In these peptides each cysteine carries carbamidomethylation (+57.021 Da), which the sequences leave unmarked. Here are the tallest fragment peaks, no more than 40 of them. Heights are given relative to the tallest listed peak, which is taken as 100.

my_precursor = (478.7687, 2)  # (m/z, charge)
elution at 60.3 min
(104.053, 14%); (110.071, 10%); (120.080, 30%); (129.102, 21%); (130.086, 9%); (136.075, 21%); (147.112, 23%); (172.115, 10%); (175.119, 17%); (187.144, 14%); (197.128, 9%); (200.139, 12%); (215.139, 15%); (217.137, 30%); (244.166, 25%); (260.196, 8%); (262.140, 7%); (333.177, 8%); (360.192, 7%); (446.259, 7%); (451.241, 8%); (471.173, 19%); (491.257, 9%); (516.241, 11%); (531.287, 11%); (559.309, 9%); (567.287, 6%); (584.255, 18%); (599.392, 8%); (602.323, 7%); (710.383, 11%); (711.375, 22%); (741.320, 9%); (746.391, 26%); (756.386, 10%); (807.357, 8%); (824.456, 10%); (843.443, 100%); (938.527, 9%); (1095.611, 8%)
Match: IPDEEILK (confidence 0.99)
PTMs: none | Formula: C43H73N9O15 | Precursor error: +0.2 ppm | Cleavages seen: 5 of 7 | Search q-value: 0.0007 | From protein: Phosphatidylcholine transfer protein (g.27049, A0A1B6F373) | Position in protein: 156-163 | Neutral mass: 955.523 Da | Stretches of unproven order: D3-E5
Fragment ions:
y1 147.11
y2 260.20
y6 746.39
y7 843.44
b5 584.26
y1-H2O 129.10
y1-NH3 130.09
PDEE internal 471.17

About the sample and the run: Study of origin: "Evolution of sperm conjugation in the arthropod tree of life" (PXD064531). Recorded for this sample: organism: Cuerna striata; material: spermatostyles (pooled from several males); extract: SDS-PAGE gel slice, in-gel tryptic digest; fraction: gel slice 2. Peptides were produced with trypsin as the protease. Measured on Orbitrap Fusion Lumos.